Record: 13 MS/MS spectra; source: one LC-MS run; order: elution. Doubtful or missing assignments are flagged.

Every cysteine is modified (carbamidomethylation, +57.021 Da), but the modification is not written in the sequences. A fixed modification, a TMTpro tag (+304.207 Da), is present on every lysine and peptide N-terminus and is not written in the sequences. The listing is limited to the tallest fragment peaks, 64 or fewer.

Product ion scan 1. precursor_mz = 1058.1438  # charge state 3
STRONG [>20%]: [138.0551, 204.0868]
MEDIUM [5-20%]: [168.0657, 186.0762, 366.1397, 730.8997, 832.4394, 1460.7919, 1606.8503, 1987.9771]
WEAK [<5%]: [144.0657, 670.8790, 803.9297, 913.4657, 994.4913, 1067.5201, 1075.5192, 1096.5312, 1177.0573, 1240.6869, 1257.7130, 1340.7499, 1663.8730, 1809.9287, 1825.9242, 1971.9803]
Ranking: unassigned
Measured neutral mass: 3171.410 Da

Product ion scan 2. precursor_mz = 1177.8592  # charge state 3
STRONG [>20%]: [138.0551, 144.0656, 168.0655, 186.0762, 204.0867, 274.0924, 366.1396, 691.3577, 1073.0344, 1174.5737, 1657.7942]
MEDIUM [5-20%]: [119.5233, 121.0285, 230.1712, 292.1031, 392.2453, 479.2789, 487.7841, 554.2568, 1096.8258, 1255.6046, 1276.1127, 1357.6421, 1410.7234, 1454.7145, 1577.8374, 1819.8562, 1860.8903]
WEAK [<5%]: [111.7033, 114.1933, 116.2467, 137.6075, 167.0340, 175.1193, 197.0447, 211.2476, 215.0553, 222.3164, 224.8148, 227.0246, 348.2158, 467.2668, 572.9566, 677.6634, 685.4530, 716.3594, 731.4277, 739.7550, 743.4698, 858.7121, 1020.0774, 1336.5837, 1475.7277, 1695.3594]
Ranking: no confident match
Measured neutral mass: 3530.556 Da

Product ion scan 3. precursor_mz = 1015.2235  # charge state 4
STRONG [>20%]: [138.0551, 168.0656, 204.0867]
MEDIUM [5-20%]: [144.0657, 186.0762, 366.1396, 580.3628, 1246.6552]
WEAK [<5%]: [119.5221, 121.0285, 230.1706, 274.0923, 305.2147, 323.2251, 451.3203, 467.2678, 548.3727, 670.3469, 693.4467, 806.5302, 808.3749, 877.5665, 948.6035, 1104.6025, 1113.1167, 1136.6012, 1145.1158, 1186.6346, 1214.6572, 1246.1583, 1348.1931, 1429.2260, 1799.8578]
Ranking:
#1 ETNTTSQM(+15.99)QAALLEK carrying about 1769 Da of N-glycan of unsettled composition [90%]
Measured neutral mass: 4056.865 Da
Marked peaks: oxonium HexNAc fragment (138.0551), oxonium HexNAc fragment (144.0657), oxonium HexNAc-2H2O (168.0656), oxonium HexNAc-H2O (186.0762), oxonium HexNAc (204.0867), cleaved tag (305.2147), oxonium HexHexNAc (366.1396), y(1) (451.3203), y(2) (580.3628), y(3) (693.4467), y(4) (806.5302), y(5) (877.5665), y(6) (948.6035), Y0²⁺ (1145.1158), Y1²⁺ (1246.6552), Y2²⁺ (1348.1931), Y3²⁺ (1429.2260)

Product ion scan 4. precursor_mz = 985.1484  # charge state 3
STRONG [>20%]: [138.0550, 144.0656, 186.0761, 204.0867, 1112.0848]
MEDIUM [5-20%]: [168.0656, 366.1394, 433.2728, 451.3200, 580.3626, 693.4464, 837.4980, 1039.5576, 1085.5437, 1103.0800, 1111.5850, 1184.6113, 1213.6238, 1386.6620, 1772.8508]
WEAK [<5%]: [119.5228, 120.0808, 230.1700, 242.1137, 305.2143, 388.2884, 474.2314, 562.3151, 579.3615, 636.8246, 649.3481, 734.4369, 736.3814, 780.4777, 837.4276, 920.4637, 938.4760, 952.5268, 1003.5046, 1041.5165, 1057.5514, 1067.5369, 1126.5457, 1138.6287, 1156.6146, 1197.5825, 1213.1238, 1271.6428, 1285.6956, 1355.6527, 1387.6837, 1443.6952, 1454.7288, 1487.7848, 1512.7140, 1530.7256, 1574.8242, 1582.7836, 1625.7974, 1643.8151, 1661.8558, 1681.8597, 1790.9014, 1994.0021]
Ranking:
#1 QESSTTFVSDGSLEK with O-linked sugar of composition HexNAc2Hex2 (+730.264 Da); the site is not settled [90%]
Measured neutral mass: 2952.423 Da
Marked peaks: immonium F (120.0808), oxonium HexNAc fragment (138.0550), oxonium HexNAc fragment (144.0656), oxonium HexNAc-2H2O (168.0656), oxonium HexNAc-H2O (186.0761), oxonium HexNAc (204.0867), cleaved tag (305.2143), oxonium HexHexNAc (366.1394), b(1) (433.2728), y(1) (451.3200), b(2) (562.3151), y(2) (580.3626), b(3) (649.3481), y(3) (693.4464), b(4) (736.3814), y(4) (780.4777), b(5) (837.4276), y(5) (837.4980), b(6)-H2O (920.4637), b(6) (938.4760), y(6) (952.5268), y(7) (1039.5576), a(7) (1057.5514), b(7)-H2O (1067.5369), b(7) (1085.5437), Y0²⁺ (1112.0848), y(8) (1138.6287), a(8) (1156.6146), b(8) (1184.6113), Y1²⁺ (1213.6238), b(9) (1271.6428), y(9) (1285.6956), b(10) (1386.6620), b(11) (1443.6952), y(11) (1487.7848), b(12)-H2O (1512.7140), b(12) (1530.7256), y(12) (1574.8242), b(13)-H2O (1625.7974), b(13) (1643.8151), y(13) (1661.8558), b(14) (1772.8508), y(14) (1790.9014)

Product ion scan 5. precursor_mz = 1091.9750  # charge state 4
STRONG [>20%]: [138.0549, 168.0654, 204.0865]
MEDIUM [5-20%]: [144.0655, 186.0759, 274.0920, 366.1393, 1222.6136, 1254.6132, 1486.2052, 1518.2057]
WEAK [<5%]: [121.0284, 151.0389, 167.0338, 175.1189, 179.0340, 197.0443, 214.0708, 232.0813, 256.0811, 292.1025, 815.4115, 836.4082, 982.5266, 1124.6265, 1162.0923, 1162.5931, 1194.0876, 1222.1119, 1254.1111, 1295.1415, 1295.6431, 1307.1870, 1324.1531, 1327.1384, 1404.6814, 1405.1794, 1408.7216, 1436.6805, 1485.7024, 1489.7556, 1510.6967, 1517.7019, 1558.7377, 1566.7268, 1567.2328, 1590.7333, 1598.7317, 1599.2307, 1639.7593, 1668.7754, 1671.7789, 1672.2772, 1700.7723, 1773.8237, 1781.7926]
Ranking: unknown
Measured neutral mass: 4363.871 Da

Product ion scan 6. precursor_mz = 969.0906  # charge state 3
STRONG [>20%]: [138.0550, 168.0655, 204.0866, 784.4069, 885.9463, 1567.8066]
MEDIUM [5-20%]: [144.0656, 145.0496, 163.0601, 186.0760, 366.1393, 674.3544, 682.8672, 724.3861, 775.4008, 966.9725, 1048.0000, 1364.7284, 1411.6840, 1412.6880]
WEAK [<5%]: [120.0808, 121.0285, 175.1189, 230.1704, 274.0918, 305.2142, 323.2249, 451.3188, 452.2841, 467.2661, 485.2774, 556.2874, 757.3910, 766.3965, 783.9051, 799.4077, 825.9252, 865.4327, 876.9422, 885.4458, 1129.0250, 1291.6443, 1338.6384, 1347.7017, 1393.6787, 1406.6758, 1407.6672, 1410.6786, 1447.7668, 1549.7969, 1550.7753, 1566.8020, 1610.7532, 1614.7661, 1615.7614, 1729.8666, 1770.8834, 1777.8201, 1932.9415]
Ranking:
#1 FN(+1540.53)GSVSFFR [90%]
Calculated monoisotopic mass: 2904.2494 Da; Precursor mass error: +0.2 ppm; Share of listed intensity explained: 78%; From protein: Microfibril-associated glycoprotein 4 (MFAP4, P55083); Measured neutral mass: 2904.250 Da
Marked peaks: immonium F (120.0808), oxonium HexNAc fragment (138.0550), oxonium HexNAc fragment (144.0656), oxonium HexNAc-2H2O (168.0655), y(1) (175.1189), oxonium HexNAc-H2O (186.0760), oxonium HexNAc (204.0866), cleaved tag (305.2142), oxonium HexHexNAc (366.1393), b(1) (452.2841), y(4) (556.2874), Y0²⁺ (682.8672), y(6)-H2O (724.3861), Y1²⁺ (784.4069), y(7) (799.4077), Y2²⁺ (885.9463), Y3²⁺ (966.9725), Y4²⁺ (1048.0000), Y5²⁺ (1129.0250), Y0 (1364.7284), Y1 (1567.8066), Y2 (1770.8834), Y3 (1932.9415)

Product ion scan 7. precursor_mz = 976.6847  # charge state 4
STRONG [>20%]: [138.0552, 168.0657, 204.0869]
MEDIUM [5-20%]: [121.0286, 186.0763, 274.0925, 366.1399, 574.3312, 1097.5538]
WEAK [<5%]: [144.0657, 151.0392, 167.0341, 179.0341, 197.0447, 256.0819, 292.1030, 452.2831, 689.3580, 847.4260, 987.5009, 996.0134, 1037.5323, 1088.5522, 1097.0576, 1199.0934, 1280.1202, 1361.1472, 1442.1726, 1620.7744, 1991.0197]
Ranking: no confident match
Measured neutral mass: 3902.710 Da

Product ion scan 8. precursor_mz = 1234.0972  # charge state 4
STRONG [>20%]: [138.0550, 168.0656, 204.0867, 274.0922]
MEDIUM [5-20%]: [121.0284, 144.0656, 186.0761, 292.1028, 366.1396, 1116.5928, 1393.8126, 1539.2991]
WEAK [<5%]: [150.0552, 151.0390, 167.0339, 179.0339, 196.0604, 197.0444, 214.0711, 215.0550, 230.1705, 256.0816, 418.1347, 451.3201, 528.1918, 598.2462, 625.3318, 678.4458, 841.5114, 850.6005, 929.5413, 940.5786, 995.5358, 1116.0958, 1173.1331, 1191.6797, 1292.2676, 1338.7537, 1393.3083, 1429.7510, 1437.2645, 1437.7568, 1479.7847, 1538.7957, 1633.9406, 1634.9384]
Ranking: not identified
Measured neutral mass: 4932.360 Da

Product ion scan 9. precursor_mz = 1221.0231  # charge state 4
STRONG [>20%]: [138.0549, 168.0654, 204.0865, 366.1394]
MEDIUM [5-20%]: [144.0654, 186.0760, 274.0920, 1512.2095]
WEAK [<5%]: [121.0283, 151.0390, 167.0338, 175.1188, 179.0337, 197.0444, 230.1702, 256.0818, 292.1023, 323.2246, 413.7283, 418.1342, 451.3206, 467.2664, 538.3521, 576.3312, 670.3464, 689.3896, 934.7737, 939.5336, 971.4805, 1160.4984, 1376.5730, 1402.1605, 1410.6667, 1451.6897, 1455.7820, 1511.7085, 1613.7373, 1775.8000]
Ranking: no peptide assigned
Measured neutral mass: 4880.063 Da

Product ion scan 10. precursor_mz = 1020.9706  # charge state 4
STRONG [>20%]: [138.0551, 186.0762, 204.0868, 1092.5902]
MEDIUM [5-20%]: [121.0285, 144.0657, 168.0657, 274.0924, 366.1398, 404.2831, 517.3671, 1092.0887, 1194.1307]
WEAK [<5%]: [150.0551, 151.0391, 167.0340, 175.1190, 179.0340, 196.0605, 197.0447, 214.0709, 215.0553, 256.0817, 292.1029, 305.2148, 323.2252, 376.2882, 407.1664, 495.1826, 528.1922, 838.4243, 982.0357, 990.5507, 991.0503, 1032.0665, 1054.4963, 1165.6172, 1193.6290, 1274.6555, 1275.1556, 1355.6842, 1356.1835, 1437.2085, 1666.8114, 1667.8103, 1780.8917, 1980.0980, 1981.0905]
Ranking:
#1 VLPVNVTDYCQLVR carrying about 2101 Da of N-glycan of unsettled composition [90%]
Measured neutral mass: 4079.853 Da
Marked peaks: oxonium HexNAc fragment (138.0551), oxonium HexNAc fragment (144.0657), oxonium HexNAc-2H2O (168.0657), y(1) (175.1190), oxonium HexNAc-H2O (186.0762), oxonium HexNAc (204.0868), oxonium NeuAc-H2O (274.0924), oxonium NeuAc (292.1029), cleaved tag (305.2148), oxonium HexHexNAc (366.1398), a(1) (376.2882), b(1) (404.2831), b(2) (517.3671), oxonium Hex2HexNAc (528.1922), y(6) (838.4243), Y0²⁺ (990.5507), Y0²⁺ iso1 (991.0503), y(8) (1054.4963), Y1²⁺ (1092.0887), Y1²⁺ iso1 (1092.5902), Y2²⁺ (1193.6290), Y2²⁺ iso1 (1194.1307), Y3²⁺ (1274.6555), Y3²⁺ iso1 (1275.1556), Y4²⁺ (1355.6842), Y4²⁺ iso1 (1356.1835), Y0 (1980.0980), Y0 iso1 (1981.0905)

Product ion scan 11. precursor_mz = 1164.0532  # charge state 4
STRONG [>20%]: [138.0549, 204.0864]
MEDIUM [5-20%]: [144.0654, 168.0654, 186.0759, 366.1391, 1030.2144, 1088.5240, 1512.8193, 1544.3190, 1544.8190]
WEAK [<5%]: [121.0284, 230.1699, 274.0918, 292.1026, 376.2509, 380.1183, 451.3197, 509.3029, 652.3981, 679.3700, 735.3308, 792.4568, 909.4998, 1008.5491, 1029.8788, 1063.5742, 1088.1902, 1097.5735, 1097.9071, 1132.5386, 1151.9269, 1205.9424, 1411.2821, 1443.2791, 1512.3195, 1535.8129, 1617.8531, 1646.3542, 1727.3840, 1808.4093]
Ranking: not identified
Measured neutral mass: 4652.184 Da

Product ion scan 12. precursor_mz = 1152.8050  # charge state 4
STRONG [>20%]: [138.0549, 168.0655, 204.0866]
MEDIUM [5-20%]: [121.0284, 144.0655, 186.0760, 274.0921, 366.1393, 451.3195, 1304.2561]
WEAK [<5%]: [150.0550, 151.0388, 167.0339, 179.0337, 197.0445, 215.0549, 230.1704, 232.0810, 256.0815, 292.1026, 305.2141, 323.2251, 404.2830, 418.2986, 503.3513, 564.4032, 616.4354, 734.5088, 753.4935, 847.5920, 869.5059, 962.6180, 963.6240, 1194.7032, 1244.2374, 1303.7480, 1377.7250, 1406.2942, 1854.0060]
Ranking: unidentified
Measured neutral mass: 4607.191 Da

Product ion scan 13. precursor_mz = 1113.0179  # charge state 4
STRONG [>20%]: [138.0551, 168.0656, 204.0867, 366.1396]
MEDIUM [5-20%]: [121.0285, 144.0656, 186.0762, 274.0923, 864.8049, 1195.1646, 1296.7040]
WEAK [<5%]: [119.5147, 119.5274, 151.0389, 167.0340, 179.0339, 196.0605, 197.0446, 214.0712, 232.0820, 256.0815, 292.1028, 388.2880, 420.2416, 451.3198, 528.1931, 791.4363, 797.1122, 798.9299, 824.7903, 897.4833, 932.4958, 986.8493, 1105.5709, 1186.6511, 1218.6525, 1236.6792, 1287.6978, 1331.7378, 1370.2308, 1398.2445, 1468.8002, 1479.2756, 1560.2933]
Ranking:
#1 DLQSLEDILHQVENK carrying about 2060 Da of N-glycan of unsettled composition [90%]
Measured neutral mass: 4448.042 Da
Marked peaks: oxonium HexNAc fragment (138.0551), oxonium HexNAc fragment (144.0656), oxonium HexNAc-2H2O (168.0656), oxonium HexNAc-H2O (186.0762), oxonium HexNAc (204.0867), oxonium NeuAc-H2O (274.0923), oxonium NeuAc (292.1028), oxonium HexHexNAc (366.1396), b(1) (420.2416), y(1) (451.3198), oxonium Hex2HexNAc (528.1931), Y0³⁺ (797.1122), b(11)²⁺ (798.9299), Y1³⁺ (864.8049), Y2³⁺ (932.4958), b(7) (1105.5709), Y0²⁺ (1195.1646), b(8) (1218.6525), Y1²⁺ (1296.7040), b(9) (1331.7378), Y2²⁺ (1398.2445), b(10) (1468.8002), Y3²⁺ (1479.2756), Y4²⁺ (1560.2933)

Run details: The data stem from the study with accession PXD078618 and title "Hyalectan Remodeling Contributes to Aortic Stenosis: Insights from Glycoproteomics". The sample was prepared from Homo sapiens. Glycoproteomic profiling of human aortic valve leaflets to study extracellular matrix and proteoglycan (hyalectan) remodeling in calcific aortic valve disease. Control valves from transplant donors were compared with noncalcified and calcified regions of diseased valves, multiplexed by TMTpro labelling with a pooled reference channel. Guanidine HCl extracts of valve leaflets; reduction, alkylation, trypsin/LysC digestion, C18 cleanup, TMTpro 16plex labelling, HILIC-Z glycopeptide enrichment into 16 fractions; nanoLC C18 on Orbitrap Ascend with HCD-alt-EThcD. Experimental condition: material: aortic valve leaflet; extract: guanidine HCl extract, glycopeptide enriched (HILIC-Z); multiplexed groups: control valve, noncalcified and calcified regions of diseased valve, pooled reference. Digestion protease: trypsin. The instrument was Orbitrap Ascend, and the fragmentation method was HCD.